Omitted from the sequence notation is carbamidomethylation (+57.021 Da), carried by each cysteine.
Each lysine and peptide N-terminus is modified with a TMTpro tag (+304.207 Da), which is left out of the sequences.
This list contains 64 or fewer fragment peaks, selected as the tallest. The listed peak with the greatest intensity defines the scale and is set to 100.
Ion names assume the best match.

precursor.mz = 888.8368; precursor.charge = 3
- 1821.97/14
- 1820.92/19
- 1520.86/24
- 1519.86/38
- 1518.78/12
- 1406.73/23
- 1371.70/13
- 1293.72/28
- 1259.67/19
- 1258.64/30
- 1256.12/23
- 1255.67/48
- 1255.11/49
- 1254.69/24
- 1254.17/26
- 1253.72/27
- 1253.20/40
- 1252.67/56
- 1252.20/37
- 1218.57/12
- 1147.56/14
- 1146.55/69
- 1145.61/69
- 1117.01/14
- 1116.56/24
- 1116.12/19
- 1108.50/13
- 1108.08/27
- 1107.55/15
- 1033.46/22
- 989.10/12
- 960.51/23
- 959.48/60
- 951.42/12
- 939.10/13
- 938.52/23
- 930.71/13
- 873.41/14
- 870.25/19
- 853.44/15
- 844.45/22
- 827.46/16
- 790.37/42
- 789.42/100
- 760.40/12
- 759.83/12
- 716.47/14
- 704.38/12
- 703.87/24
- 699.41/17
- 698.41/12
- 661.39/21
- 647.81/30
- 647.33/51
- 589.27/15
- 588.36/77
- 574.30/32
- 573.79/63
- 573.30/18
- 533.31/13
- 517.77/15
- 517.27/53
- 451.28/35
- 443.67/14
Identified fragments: 451.28 = y_1 +K, 588.36 = y_2 +H, 716.47 = y_3 +Q, 844.45 = y_4 +Q, 959.48 = y_5 +D, 1145.61 = y_6 +W, 573.30 = y_6++, 1258.64 = y_7 +L, 1371.70 = y_8 +L, 1518.78 = y_9 +F, 759.83 = y_9++, 938.52 = y_12++ +PFL, 1116.56 = y_15++ +VQQ, 533.31 = b_2 +EV, 661.39 = b_3 +Q, 789.42 = b_4 +Q, 1033.46 = b_6 +PF, 517.27 = b_6++, 1293.72 = b_8 +LF, 647.33 = b_8++, 1406.73 = b_9 +L, 703.87 = b_9++, 1519.86 = b_10 +L, 853.44 = b_11++ +W, 1820.92 = b_12 +D, 698.41 = y_3-H2O, 699.41 = y_3-NH3, 827.46 = y_4-NH3, 589.27 = y_2 iso1, 790.37 = b_4 iso1, 960.51 = y_5 iso1, 1259.67 = y_7 iso1, 1520.86 = b_10 iso1, 1821.97 = b_12 iso1
Suggested sequence: EVQQPFLFLLWDQQHK, 99%
PTMs: only the fixed ones | Molecular formula: C114[13C]14H192N26[15N]4O31 | Calculated monoisotopic mass: 2663.4721 Da | Mass error: +6.2 ppm | Bond coverage: 14 of 15 | Observed mass: 2663.489 Da | Termini: one end was not made by the enzyme

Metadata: Sampled organism(s): Macaca mulatta. Experimental condition: run type: fraction series; material: seminal fluid; mixed conditions: pre-THC, moderate THC, heavy THC and post-discontinuation samples plus pooled reference. The digestion used trypsin. Run on Orbitrap Fusion. Fragment masses are of low resolution, good to about 0.5 m/z.